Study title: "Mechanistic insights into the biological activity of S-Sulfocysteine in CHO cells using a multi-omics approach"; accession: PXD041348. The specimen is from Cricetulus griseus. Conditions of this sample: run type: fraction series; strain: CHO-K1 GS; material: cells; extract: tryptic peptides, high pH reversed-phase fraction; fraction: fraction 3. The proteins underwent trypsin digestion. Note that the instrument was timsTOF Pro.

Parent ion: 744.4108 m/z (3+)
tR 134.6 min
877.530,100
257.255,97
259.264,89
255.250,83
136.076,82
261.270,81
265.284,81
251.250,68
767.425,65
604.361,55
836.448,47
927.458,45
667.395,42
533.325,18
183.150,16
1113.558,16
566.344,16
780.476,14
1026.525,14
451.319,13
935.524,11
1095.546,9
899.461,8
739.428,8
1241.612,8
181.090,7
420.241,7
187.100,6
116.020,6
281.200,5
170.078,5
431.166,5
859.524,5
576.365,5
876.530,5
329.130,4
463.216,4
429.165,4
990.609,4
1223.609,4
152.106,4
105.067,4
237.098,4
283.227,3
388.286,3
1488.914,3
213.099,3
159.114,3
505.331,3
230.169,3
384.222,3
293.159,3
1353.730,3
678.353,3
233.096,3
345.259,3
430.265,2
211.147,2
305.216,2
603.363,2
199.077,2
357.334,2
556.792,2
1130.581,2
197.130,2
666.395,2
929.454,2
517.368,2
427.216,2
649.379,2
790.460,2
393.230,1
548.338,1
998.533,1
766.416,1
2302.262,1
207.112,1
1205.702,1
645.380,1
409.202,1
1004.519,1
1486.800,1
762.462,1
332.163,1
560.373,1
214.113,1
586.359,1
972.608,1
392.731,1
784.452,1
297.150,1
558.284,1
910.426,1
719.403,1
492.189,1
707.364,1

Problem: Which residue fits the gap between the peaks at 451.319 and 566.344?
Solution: Peak-to-peak difference 115.025; matches aspartate (D), residue mass 115.027.

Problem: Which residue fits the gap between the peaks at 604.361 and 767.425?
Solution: Gap: 163.064 | Match: tyrosine (Y) | Residue mass: 163.063

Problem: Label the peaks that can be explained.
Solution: y1 +K(tmtpro) (451.32), y2 +D (566.34), y3 +T (667.40), y4 +L (780.48), y5 +P (877.53), y6 +L (990.61), y8 +SQ (1205.70), y8^2 (603.36), b1 +(tmtpro)-D (420.24), b2 +L (533.33), b3 +A (604.36), b4 +Y (767.43), b5 +C(cam) (927.46), b6 +V (1026.53), b7 +S (1113.56), b8 +Q (1241.61), y2-18 (548.34), y3-18 (649.38), y4-18 (762.46), y5-18 (859.52), y5-18^2 (430.27), y6-18 (972.61), b7-18 (1095.55), b8-18 (1223.61), a2 (505.33), a3 (576.37), a4 (739.43), a5 (899.46), a6 (998.53), PLTD internal (427.22), immonium Y (136.08), cleaved tag (305.22)

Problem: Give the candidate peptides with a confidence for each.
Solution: (tmtpro)-DLAYC(cam)VSQLPLTDK(tmtpro) 0.99